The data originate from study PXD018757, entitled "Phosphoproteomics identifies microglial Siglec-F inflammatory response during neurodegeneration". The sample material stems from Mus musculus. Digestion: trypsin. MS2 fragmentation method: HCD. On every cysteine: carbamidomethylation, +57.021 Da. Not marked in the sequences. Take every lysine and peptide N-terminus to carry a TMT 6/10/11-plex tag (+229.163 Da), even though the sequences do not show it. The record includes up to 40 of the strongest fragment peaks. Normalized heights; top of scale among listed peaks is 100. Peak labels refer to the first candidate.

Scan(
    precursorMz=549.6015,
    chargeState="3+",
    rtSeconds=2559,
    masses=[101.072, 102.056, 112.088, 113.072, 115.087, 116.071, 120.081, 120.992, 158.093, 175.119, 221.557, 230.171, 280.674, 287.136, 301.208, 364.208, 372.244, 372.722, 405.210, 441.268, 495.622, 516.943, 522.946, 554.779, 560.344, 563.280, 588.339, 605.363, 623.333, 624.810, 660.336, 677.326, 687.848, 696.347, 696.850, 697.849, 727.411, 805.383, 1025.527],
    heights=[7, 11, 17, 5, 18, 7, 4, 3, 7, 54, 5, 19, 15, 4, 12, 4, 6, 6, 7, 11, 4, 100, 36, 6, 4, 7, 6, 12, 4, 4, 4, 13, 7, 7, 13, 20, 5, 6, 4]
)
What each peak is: y1 = 175.12; y3 = 405.21; y5 = 563.28; y6 = 677.33; y7 = 805.38; y9 2+ = 554.78; b1 = 301.21; b2 = 372.24; y1-NH3 = 158.09; y2-NH3 = 287.14; y11-H3PO4 2+ = 624.81; b3-H3PO4 = 441.27; b4-H3PO4 = 588.34; b5-H3PO4 2+ = 372.72; b10-H3PO4 2+ = 623.33; b11-H3PO4 2+ = 687.85; p-H3PO4 3+ = 516.94; imm. Q = 101.07; imm. E = 102.06; imm. R-NH3 = 112.09; imm. F = 120.08; whole tag = 230.17
Candidates:
1) AAS[Phospho]FRQNSATER | very strong, 99%
Precursor error: +3.1 ppm
Intensity explained: 66%
Cleavages seen: 8 of 11
From protein: Disks large-associated protein 2 (Dlgap2, Q8BJ42)
Residues whose order the peaks leave open: F4-R5, S8-A9, T10-E11